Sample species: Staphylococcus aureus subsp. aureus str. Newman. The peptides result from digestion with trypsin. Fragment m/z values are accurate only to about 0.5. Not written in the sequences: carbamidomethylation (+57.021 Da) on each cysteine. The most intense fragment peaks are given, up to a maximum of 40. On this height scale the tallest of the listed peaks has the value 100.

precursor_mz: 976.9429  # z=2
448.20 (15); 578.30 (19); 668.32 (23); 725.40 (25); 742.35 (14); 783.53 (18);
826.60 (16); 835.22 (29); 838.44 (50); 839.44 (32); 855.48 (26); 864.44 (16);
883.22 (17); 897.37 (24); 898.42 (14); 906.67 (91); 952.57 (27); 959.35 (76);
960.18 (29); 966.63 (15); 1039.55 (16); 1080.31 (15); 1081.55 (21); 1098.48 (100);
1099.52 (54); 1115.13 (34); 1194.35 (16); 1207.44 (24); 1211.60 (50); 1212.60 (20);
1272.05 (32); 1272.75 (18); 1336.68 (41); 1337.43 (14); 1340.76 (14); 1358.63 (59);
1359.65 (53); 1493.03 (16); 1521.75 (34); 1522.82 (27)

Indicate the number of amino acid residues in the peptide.
17 residues.

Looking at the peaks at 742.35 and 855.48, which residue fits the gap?
The residue mass of leucine or isoleucine (L/I) is 113.08, which matches the gap of 113.13.

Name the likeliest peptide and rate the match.
GNIFYFINSNDGYDASR
Confidence: almost certain, 99%

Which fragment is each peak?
{"y10": 1098.48, "y12": 1358.63, "y10 13C": 1099.52, "y12 13C": 1359.65, "y11": 1211.60, "b7-NH3": 838.44, "y13": 1521.75, "b7-NH3 13C": 839.44, "y14++": 835.22, "y13 13C": 1522.82, "b8-NH3": 952.57, "b7": 855.48, "b6-NH3": 725.40, "y8": 897.37, "y6": 668.32, "y11 13C": 1212.60, "b5-NH3": 578.30, "y7": 783.53, "b9-NH3": 1039.55, "y4": 448.20, "y8 13C": 898.42, "b6": 742.35}